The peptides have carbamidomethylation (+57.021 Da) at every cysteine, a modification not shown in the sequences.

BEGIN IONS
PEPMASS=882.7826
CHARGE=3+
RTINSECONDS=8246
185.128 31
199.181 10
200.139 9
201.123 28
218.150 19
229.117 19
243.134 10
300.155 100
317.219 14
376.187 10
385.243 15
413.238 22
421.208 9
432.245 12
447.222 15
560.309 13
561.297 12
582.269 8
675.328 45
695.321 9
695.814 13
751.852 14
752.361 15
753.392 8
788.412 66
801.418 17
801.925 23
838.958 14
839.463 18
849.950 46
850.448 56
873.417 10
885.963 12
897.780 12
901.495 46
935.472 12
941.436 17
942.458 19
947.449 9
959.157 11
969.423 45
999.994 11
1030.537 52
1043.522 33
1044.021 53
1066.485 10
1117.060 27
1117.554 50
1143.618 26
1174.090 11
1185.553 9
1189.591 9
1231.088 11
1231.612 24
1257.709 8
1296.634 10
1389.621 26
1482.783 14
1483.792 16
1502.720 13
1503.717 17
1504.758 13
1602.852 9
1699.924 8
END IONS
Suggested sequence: LDFGQGSGSPVCLAQVKQVEQAVQT
How sure: likely
Alternatives: none
Assigned peaks: 201.123 [a(2)+] | 229.117 [b(2)+] | 376.187 [b(3)+] | 675.328 [y(6)+] | 801.418 [y(14)++] | 801.925 [y(14)++ M+1] | 1030.537 [y(9)+] | 1043.522 [y(20)++] | 1044.021 [y(20)++ M+1] | 1389.621 [b(14)+]

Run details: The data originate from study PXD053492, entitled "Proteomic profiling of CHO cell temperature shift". Material from Cricetulus griseus was analysed. Sample conditions: strain: CHO-K1 (monoclonal antibody producing); material: cells; medium: SFM-II; treatment: temperature shift to 31 °C. The digest was prepared with trypsin. Tandem mass spectra were obtained on Orbitrap Eclipse by means of HCD fragmentation.